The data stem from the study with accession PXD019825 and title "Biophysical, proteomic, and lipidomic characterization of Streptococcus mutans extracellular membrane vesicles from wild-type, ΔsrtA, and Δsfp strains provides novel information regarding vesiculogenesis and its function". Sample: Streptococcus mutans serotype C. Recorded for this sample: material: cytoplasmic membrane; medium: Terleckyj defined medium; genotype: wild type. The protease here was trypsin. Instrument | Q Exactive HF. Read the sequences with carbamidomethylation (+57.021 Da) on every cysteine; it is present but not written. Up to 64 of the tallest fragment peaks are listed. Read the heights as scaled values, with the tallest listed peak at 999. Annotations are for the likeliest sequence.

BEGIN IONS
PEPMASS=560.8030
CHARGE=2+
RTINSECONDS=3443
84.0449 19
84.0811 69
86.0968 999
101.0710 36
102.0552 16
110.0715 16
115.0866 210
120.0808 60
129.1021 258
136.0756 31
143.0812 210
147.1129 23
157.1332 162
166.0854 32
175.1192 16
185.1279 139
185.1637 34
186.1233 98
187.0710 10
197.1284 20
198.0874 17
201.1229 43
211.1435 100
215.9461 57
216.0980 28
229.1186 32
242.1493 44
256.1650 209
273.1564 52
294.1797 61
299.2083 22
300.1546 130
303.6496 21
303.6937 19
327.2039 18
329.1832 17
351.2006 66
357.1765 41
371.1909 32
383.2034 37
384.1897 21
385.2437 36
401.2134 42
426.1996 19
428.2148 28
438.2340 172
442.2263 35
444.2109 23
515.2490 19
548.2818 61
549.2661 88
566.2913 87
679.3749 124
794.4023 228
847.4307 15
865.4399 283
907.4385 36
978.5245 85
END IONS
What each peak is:
y(1) +F: 166.0854
y(2) +K: 294.1797
y(3) +G: 351.2006
y(4) +S: 438.2340
y(5) +Q: 566.2913
y(6) +I: 679.3749
y(7) +D: 794.4023
y(8) +A: 865.4399
y(9) +L: 978.5245
b(2) +AA: 143.0812
b(3) +L: 256.1650
b(4) +A: 327.2039
b(5) +D: 442.2263
y(5)-H2O: 548.2818
y(5)-NH3: 549.2661
y(8)-H2O: 847.4307
a(2): 115.0866
a(4): 299.2083
internal AL-CO: 157.1332
internal AL: 185.1279
internal GK: 186.1233
internal AD: 187.0710
internal QS-H2O: 198.0874
internal DI-CO: 201.1229
internal QS: 216.0980
internal DI: 229.1186
internal IQ: 242.1493
internal SGK: 273.1564
internal LAD: 300.1546
internal IQS: 329.1832
internal DIQ: 357.1765
internal ALAD: 371.1909
internal QSGK: 401.2134
internal ADIQ: 428.2148
internal DIQS: 444.2109
imm. Q-NH3: 84.0449
imm. K-NH3: 84.0811
imm. L/I: 86.0968
imm. Q: 101.0710
imm. F: 120.0808
Suggested sequence: AALADIQSGKF
Confidence: 99%
Modifications: none
Monoisotopic mass: 1119.5924 Da
Cleavages seen: 9 of 10
Protein: Ketol-acid reductoisomerase (NADP(+)) (ilvC, Q8DW43)
Organism: Streptococcus mutans
Precursor neutral mass: 1119.591 Da
Specificity: one end was not made by the enzyme
Order taken from the database: none